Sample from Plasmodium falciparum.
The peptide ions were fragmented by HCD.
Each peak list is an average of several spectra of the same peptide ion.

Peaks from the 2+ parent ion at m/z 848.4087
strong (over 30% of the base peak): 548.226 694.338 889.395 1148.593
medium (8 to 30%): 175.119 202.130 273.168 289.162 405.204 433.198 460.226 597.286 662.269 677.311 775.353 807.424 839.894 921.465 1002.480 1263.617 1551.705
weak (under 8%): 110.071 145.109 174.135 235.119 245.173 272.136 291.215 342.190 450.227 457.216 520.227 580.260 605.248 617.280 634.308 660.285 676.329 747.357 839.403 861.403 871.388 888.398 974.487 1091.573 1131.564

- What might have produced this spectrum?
  1. [iTRAQ4plex]-GAC[Carbamidomethyl]DGGLNIPHGNNR (prob. 99%)

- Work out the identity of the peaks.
  immonium H 110.07; cleaved tag 145.11; a(1) 174.14; y(1) 175.12; b(1) 202.13; int PH 235.12; a(2) 245.17; y(2)-NH3 272.14; b(2) 273.17; y(2) 289.16; a(3) 405.20; b(3) 433.20; y(4) 460.23; a(4) 520.23; b(4) 548.23; y(5)-NH3 580.26; y(5) 597.29; b(5) 605.25; b(6) 662.27; y(6)-NH3 677.31; y(6) 694.34; a(7) 747.36; b(7) 775.35; y(7) 807.42; p-H2O++ 839.40; p-NH3++ 839.89; a(8) 861.40; b(8)-H2O 871.39; b(8) 889.40; y(8) 921.47; a(9) 974.49; b(9) 1002.48; y(10) 1091.57; y(11)-NH3 1131.56; y(11) 1148.59; y(12) 1263.62